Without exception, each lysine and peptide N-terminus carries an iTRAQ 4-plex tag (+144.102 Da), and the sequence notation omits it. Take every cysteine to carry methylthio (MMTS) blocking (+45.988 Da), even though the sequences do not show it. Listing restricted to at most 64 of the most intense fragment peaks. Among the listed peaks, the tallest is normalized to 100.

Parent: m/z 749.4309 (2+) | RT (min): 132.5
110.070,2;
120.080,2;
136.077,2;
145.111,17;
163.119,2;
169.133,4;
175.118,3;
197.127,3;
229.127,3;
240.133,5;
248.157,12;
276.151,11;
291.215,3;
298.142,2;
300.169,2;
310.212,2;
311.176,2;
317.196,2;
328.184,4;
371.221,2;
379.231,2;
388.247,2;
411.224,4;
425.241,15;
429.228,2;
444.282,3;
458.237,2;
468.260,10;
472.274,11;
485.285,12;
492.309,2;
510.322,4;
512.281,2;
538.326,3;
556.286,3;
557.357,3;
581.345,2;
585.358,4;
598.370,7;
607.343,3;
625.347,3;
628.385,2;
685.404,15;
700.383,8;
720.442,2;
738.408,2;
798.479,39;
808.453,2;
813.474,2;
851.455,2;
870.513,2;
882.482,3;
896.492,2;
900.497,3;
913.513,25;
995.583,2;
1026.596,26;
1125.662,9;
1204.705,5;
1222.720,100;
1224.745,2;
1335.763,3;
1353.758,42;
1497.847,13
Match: MPVLDISLPAAAR
Est. probability: 99%
Modified residues: only the fixed ones | Formula: C64[13C]3H116N17[15N]O18S | Calculated mass: 1496.8507 Da | Share of listed intensity explained: 73% | Backbone bonds with an ion: 10 of 12 | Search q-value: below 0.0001 | Protein: Stringent starvation protein A (DN052_07095, A0A2W1K6Y4) | Neutral mass: 1496.847 Da | Stretches of unproven order: P9-A10
Peak annotations: y12 = 1222.72; y8 = 798.48; y10 = 1026.60; y9 = 913.51; whole tag = 145.11; internal PVLD = 425.24; y7 = 685.40; y5 = 485.29; a1 = 248.16; b1 = 276.15; b3 = 472.27; y5-NH3 = 468.26; y11 = 1125.66; b5 = 700.38; y6 = 598.37; internal PAA = 240.13; y12-H2O = 1204.71; b4 = 585.36; internal PVLDI = 538.33; a3 = 444.28; y1 = 175.12; y2-NH3 = 229.13; b7 = 900.50; b7-H2O = 882.48; b6 = 813.47; y6-NH3 = 581.35; b8-H2O = 995.58; y9-NH3 = 896.49; y3-NH3 = 300.17; y3 = 317.20; internal PVL = 310.21

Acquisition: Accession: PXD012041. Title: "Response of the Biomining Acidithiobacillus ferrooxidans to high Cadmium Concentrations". The sample was sourced from Acidithiobacillus ferrooxidans ATCC 53993. Conditions of this sample: strain: ATCC 53993; material: cells; itraq mix: control (114), adapted to 100 mM CdSO4 (115), 60 min shock in 75 mM CdSO4 (116). Protease for the digest: trypsin. The instrument used was TripleTOF 5600.